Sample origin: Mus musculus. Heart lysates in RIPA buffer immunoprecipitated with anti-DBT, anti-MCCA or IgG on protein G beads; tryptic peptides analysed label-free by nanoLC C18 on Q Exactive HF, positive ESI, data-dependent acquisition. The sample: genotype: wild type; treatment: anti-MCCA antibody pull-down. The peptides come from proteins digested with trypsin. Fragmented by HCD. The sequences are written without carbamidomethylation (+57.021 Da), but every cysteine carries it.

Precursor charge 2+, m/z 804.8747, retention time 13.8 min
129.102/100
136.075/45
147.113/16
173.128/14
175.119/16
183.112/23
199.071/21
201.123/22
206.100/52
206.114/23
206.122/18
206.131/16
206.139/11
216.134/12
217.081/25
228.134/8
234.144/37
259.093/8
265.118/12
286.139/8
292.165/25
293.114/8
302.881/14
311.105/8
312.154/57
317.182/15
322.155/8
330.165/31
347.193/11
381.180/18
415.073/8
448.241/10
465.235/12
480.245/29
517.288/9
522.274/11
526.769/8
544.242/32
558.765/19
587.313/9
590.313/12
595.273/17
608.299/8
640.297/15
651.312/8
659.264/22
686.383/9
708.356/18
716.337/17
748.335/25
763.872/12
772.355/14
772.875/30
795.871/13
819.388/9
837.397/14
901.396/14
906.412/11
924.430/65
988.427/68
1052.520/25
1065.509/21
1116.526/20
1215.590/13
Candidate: LSEYKSELDYM(ox)SK
Assignment confidence: very strong, 99%
Mods: oxidation on M11
Molecular formula: C70H109N15O26S
Monoisotopic mass: 1607.7389 Da
Precursor mass error: -2.5 ppm
Explained intensity: 77%
Bond coverage: 12 of 12
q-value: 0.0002
Protein: Titin (Ttn, A2ASS6)
Position in protein: 34004-34016
Organism: Mus musculus
Order not fixed by the main ion series: none
Fragment matches:
129.10 y1-H2O
136.08 immonium Y
147.11 y1
173.13 a2
183.11 b2-H2O
199.07 SE-H2O internal
201.12 b2
216.13 y2-H2O
217.08 SE internal
234.14 y2
265.12 EY-CO internal
292.17 YK internal
293.11 EY internal
311.11 YM(ox) internal
312.15 b3-H2O
317.18 y3-CH4SO
330.17 b3
381.18 y3
480.25 y4-CH4SO
526.77 y9-CH4SO 2+
544.24 y4
558.77 y9 2+
595.27 y5-CH4SO
608.30 y10-CH4SO 2+
640.30 y10 2+
659.26 y5
708.36 b6
716.34 y12-CH4SO 2+
748.34 y12 2+
772.36 y6
772.88 prec-CH4SO 2+
795.87 prec-H2O 2+
819.39 b7-H2O
837.40 b7
901.40 y7
924.43 y8-CH4SO
988.43 y8
1052.52 y9-CH4SO
1065.51 b9
1116.53 y9
1215.59 y10-CH4SO